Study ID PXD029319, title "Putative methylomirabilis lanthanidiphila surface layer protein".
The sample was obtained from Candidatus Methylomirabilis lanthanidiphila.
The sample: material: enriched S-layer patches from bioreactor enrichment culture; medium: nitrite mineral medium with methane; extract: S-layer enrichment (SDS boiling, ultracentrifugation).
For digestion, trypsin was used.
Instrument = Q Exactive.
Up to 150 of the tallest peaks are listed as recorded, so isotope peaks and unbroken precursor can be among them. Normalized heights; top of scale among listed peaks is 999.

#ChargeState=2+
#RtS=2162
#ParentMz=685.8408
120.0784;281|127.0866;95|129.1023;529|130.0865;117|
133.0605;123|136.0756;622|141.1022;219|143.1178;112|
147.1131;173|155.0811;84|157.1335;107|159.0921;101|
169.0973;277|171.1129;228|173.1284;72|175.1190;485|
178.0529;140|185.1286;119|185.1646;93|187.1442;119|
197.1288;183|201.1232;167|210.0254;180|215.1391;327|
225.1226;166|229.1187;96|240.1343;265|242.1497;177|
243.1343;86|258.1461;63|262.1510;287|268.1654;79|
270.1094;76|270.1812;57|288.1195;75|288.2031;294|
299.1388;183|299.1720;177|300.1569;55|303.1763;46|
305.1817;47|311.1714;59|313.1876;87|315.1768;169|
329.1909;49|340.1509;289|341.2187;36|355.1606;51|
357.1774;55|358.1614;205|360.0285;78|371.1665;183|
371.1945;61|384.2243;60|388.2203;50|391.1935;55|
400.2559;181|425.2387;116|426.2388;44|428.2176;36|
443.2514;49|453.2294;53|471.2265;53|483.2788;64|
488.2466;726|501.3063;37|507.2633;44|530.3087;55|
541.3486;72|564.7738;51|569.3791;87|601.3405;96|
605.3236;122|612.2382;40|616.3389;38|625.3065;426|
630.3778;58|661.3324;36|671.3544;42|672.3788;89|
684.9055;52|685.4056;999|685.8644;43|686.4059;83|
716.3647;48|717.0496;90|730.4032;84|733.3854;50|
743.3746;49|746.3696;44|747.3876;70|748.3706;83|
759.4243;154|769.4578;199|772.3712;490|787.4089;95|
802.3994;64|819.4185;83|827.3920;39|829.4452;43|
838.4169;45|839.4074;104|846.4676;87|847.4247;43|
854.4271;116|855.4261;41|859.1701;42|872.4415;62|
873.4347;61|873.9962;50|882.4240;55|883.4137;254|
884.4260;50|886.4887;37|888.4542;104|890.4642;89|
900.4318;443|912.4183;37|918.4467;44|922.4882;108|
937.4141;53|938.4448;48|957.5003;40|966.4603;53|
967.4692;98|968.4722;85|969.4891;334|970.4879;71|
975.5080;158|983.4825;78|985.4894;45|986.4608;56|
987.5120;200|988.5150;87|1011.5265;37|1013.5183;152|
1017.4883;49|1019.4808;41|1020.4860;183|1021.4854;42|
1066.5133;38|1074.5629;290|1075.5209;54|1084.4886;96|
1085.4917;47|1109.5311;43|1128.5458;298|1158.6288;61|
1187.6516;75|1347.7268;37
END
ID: ELDIQFHPESR
Est. probability: 0.99
Not ruled out: nothing close
PTMs: none; Formula: C60H91N17O20; Intensity explained: 26%; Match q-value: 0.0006
Annotated peaks:
488.25 y4
772.37 y6
175.12 y1
900.43 y7
625.31 y5
215.14 a2
1128.55 y9
340.15 b3-H2O
262.15 y2
120.08 immonium F
358.16 b3
225.12 b2-H2O
1013.52 y8
243.13 b2
882.42 y7-H2O
391.19 y3
357.18 DIQ internal
564.77 y9(2+)
746.37 b6
507.26 y8(2+)
1109.53 b9